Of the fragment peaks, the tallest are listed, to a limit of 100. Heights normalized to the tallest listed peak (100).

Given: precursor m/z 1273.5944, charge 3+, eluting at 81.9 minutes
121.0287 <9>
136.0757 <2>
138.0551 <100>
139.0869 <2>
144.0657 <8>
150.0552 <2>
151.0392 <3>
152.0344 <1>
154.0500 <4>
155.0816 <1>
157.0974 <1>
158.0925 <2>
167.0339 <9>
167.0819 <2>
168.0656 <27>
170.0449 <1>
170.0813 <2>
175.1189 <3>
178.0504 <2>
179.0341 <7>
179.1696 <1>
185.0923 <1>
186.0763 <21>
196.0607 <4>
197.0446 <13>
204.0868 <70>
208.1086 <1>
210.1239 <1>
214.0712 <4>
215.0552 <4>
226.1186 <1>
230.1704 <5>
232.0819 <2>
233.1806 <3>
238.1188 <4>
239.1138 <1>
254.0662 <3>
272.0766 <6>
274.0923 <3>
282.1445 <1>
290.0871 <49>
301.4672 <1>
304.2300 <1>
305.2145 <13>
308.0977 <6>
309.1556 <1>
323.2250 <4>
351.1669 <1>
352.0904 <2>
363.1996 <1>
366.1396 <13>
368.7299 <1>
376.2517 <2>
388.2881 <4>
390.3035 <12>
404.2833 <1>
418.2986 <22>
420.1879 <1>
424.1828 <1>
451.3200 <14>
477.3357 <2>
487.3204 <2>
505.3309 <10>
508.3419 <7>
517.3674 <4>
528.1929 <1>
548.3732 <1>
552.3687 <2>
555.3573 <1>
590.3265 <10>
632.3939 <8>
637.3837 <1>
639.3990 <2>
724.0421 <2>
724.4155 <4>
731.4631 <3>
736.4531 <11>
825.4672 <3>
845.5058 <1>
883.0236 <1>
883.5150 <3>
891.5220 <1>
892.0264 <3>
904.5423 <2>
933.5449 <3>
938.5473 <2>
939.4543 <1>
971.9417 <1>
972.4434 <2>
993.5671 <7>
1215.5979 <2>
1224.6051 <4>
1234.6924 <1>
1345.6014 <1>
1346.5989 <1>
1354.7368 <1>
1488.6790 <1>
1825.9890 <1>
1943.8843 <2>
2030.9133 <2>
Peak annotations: 451.32 is y1; 508.34 is y2; 637.38 is y3; 724.42 is y4; 825.47 is y5; 938.55 is y6; 418.30 is b1; 517.37 is b2; 632.39 is b3; 731.46 is b4; 845.51 is b5; 390.30 is a1; 138.06 is ox HexNAc fragment; 144.07 is ox HexNAc fragment; 168.07 is ox HexNAc-2H2O; 186.08 is ox HexNAc-H2O; 204.09 is ox HexNAc; 290.09 is ox NeuGc-H2O; 308.10 is ox NeuGc; 366.14 is ox HexHexNAc; 528.19 is ox Hex2HexNAc; 892.03 is Y0++; 993.57 is Y1++; 305.21 is tag ion
Possible identities:
* (tmtpro)-IVDVNLTSEGK(tmtpro) with an N-glycan of about 2035 Da, composition not settled, taking the precursor as the M+1 isotope peak: 0.90

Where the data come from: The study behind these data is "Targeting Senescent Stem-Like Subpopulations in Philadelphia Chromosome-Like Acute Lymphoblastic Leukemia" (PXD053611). In terms of species, the sample is from Mus musculus. Proteolysis: trypsin. Recorded with HCD fragmentation (instrument: Q Exactive HF).